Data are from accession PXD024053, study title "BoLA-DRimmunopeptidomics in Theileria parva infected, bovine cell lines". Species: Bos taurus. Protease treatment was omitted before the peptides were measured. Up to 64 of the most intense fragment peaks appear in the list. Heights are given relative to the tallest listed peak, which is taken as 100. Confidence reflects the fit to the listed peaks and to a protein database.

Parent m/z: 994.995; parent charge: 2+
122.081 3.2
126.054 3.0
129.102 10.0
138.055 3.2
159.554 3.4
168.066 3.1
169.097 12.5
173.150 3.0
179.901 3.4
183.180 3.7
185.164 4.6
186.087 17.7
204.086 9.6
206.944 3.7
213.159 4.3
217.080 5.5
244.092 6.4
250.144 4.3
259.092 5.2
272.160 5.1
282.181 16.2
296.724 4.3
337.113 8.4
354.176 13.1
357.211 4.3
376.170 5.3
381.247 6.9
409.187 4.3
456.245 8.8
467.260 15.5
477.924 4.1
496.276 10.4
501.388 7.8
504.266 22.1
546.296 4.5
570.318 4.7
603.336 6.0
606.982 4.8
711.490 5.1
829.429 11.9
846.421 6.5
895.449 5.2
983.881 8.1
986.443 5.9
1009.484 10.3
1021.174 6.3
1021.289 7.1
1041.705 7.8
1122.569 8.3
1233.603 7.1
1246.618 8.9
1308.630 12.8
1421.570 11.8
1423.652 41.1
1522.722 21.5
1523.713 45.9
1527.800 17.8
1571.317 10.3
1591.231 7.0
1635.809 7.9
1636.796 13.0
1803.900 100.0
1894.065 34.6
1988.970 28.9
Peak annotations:
* 169.097 = int. PA
* 185.164 = int. IV-CO
* 186.087 = b(2)
* 213.159 = int. IV
* 244.092 = int. NE
* 259.092 = y(2)-H2O
* 282.181 = int. PAI
* 354.176 = b(4)
* 357.211 = int. EVK
* 376.170 = y(3)
* 381.247 = int. PAIV
* 467.260 = b(5)
* 496.276 = int. PAIVD
* 504.266 = y(4)
* 603.336 = y(5)
* 846.421 = y(7)
* 1009.484 = y(8)
* 1122.569 = y(9)
* 1233.603 = y(10)-H2O
* 1308.630 = y(11)
* 1423.652 = y(12)
* 1522.722 = y(13)
* 1635.809 = y(14)
* 1803.900 = y(16)
* 1988.970 = prec
Best match: GQPAIVDGELYNEVKVEE - 0.99
Theoretical neutral mass: 1987.9739 Da
Bonds covered: 11 of 17
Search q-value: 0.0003
Protein's organism: Bos taurus
Measured neutral mass: 1987.975 Da